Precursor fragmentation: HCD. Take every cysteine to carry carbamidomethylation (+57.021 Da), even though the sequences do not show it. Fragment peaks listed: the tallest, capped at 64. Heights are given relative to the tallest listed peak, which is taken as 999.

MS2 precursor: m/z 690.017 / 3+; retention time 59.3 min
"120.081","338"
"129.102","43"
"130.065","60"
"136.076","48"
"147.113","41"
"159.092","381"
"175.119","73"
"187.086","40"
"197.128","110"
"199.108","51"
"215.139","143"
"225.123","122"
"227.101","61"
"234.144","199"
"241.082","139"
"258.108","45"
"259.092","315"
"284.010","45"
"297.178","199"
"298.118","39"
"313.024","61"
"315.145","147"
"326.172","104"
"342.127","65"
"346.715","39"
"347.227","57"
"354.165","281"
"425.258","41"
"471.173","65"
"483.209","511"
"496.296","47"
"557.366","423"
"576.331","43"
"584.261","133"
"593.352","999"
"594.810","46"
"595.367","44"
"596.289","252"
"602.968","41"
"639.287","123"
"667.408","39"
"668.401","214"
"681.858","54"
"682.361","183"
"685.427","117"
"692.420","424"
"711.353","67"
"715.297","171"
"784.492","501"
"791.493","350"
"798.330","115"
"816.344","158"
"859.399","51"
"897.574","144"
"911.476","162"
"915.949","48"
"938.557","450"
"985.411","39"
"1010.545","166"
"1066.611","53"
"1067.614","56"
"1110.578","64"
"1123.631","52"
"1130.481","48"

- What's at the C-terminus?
  Arginine, written R.

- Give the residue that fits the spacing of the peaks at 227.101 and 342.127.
  The distance between the peaks is 115.026, which fits the residue mass of aspartate (D), 115.027.

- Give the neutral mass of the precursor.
  Subtract 1.00728 from the m/z and multiply the result by 3: 2067.029 Da.

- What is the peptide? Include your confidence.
  PEDELMTWQFVVPAHLR (confidence 0.99)

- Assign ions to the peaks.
  120.081 (imm(F)) | 159.092 (imm(W)) | 175.119 (y1) | 197.128 (int. VP) | 199.108 (a2) | 227.101 (b2) | 297.178 (y5++) | 315.145 (int. WQ) | 342.127 (b3) | 346.715 (y6++) | 425.258 (y3) | 471.173 (b4) | 496.296 (y4) | 576.331 (y5-NH3) | 584.261 (b5) | 593.352 (y5) | 692.420 (y6) | 715.297 (b6) | 791.493 (y7) | 798.330 (b7-H2O) | 816.344 (b7) | 938.557 (y8) | 1066.611 (y9) | 1067.614 (y9 isotope) | 1130.481 (b9)